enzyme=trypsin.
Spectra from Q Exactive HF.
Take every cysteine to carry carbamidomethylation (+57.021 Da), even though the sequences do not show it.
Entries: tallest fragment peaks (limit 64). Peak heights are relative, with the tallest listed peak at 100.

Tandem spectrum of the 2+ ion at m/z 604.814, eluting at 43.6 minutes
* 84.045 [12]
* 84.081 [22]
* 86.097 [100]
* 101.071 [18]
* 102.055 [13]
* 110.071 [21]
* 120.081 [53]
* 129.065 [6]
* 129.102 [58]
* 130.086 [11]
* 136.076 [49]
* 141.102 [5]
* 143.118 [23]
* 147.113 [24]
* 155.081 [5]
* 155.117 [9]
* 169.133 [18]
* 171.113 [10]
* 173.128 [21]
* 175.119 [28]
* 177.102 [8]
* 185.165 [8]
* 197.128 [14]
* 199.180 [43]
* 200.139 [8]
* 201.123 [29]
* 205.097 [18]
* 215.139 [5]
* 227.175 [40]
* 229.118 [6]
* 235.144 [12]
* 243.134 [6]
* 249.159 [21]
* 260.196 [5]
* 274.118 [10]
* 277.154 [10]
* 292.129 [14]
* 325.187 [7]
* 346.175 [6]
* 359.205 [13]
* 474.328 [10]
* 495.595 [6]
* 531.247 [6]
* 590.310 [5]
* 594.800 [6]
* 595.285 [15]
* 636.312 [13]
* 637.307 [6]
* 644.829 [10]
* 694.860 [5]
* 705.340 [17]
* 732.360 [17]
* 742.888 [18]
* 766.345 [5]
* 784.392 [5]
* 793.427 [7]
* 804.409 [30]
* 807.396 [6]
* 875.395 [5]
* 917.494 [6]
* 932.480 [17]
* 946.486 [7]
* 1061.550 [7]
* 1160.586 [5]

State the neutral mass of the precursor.
M = (m/z − 1.00728) × 2 = 1207.613 Da.

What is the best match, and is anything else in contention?
FGSIVDENTVK [high]

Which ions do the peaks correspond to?
- immonium E-H2O, 84.045
- immonium K-NH3, 84.081
- immonium L/I, 86.097
- immonium E, 102.055
- immonium F, 120.081
- y1-H2O, 129.102
- y1-NH3, 130.086
- y1, 147.113
- a2, 177.102
- b2, 205.097
- b3-H2O, 274.118
- b3, 292.129
- y5, 590.310
- y6, 705.340
- y7, 804.409
- y8, 917.494
- y10, 1061.550